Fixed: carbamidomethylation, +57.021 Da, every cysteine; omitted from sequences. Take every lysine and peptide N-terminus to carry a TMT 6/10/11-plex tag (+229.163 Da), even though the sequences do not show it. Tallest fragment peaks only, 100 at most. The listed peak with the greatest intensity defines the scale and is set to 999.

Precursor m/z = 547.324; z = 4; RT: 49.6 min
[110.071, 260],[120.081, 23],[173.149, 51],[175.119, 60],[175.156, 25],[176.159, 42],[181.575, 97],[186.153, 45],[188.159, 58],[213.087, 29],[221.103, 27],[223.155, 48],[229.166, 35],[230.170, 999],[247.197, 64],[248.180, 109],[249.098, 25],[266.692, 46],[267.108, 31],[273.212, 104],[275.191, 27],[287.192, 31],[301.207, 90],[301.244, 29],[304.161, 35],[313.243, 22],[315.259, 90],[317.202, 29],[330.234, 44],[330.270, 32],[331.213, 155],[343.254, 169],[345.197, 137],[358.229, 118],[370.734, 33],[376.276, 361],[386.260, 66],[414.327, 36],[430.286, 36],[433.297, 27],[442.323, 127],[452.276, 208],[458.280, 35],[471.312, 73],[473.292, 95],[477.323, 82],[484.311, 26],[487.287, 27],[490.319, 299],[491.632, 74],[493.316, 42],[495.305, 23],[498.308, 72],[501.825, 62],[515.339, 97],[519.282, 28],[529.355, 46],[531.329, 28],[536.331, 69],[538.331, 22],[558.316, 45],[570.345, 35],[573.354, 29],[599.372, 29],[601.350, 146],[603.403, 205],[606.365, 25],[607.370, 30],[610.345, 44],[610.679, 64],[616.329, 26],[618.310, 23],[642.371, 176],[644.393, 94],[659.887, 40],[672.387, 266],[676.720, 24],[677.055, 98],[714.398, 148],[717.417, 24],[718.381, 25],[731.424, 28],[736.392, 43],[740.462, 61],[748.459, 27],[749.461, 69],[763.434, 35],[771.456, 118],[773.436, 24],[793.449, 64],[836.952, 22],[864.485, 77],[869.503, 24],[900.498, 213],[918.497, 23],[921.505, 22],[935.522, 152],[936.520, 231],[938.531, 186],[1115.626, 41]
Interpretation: QLQDKPDLEERK (confidence 99%)
Chemical formula: C87[13C]12H167N22[15N]3O29
Explained intensity: 35%
Bond coverage: 9 of 11
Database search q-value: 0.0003
Protein: Calcium-independent phospholipase A2-gamma (Pnpla8, Q8K1N1)
Species: Mus musculus
Observed mass: 2185.267 Da
Order not shown by the fragments: P6-D7, L8-E9
Peak annotations: [(230.170, "tag ion"), (376.276, "y(1)+"), (452.276, "y(5)++"), (642.371, "b(7)++"), (331.213, "y(3)++"), (714.398, "b(4)+"), (601.350, "QDK internal"), (358.229, "b(1)+"), (644.393, "y(3)-NH3+"), (491.632, "y(8)+++"), (471.312, "b(2)+"), (536.331, "b(5)++"), (266.692, "y(2)++"), (558.316, "y(7)++"), (330.234, "a(1)+"), (1115.626, "y(7)+"), (763.434, "b(9)++"), (570.345, "DKP internal"), (599.372, "b(3)+"), (773.436, "y(4)-NH3+")]

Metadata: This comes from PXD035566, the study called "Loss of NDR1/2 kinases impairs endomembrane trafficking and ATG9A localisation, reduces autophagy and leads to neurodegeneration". The biological source of the sample is Mus musculus. Experimental condition: strain: C57BL/6J background; material: hippocampus; time: postnatal day 20; extract: total proteome (phospho-enrichment flow-through), high-pH reversed-phase fraction; tmt mix: 5 control and 5 Ndr1/2 double knockout hippocampi; fraction: high-pH fraction 4. Enzymatic digestion was performed using trypsin. Fragmentation was carried out by HCD, with Orbitrap Eclipse as the instrument.